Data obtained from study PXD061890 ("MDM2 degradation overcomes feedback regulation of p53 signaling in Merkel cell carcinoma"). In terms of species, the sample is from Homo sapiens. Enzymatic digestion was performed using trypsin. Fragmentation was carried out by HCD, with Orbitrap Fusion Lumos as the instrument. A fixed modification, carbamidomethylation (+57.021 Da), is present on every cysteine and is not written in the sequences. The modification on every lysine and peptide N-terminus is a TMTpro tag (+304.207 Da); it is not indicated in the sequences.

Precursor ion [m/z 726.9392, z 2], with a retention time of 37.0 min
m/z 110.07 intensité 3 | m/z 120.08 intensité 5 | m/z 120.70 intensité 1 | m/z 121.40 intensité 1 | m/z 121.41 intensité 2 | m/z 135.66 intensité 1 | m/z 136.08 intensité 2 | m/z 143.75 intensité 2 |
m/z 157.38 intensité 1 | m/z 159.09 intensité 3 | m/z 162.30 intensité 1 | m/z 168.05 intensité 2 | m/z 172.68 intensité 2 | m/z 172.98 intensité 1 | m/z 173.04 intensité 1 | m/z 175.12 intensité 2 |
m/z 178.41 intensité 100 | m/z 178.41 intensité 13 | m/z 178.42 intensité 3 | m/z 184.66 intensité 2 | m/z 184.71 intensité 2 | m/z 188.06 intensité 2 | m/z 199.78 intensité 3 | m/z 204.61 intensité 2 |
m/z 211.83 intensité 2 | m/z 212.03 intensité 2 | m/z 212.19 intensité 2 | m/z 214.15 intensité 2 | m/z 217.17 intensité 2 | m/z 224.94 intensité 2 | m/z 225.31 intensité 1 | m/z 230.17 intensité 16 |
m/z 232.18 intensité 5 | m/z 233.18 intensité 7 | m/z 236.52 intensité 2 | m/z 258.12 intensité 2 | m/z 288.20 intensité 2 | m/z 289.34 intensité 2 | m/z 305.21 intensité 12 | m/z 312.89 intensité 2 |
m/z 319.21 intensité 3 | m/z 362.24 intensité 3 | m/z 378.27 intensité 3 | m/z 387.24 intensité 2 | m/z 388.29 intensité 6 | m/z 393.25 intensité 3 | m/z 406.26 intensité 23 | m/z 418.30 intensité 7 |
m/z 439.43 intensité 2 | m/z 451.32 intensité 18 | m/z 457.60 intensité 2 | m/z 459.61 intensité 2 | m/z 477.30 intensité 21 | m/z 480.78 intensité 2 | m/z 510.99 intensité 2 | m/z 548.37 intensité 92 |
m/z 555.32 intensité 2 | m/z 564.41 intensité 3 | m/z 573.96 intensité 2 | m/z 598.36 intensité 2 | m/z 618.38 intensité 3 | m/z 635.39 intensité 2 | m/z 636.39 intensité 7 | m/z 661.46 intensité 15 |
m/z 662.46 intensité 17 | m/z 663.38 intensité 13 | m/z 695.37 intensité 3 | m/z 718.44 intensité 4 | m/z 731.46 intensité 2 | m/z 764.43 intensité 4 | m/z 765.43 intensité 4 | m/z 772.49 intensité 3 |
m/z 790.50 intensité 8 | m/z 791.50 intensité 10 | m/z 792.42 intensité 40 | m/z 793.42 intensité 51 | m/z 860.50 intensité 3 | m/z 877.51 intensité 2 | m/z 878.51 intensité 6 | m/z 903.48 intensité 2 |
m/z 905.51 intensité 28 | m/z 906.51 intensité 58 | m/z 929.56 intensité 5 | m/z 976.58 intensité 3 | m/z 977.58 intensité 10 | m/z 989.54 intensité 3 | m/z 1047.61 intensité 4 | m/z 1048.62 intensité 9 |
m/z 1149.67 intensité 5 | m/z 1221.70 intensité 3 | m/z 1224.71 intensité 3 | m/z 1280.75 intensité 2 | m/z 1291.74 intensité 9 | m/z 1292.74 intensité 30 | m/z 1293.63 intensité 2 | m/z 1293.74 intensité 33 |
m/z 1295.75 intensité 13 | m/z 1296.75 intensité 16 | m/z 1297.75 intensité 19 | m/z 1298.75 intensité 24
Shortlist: {"TAWELPK": "near certain"}
Mods: only the fixed ones; Molecular formula: C56[13C]14H111N11[15N]4O17; Monoisotopic mass: 1451.8633 Da; Explained intensity: 33%; Backbone bonds with an ion: 6 of 6; Species: Homo sapiens; Neutral mass: 1451.864 Da
Fragment annotation:
  159.09 Imm-W
  305.21 tag ion
  378.27 a(1)
  387.24 y(4)-NH3++
  406.26 b(1)
  451.32 y(1)
  477.30 b(2)
  548.37 y(2)
  635.39 a(3)
  661.46 y(3)
  663.38 b(3)
  764.43 a(4)
  772.49 y(4)-H2O
  790.50 y(4)
  792.42 b(4)
  877.51 a(5)
  905.51 b(5)
  976.58 y(5)
  1047.61 y(6)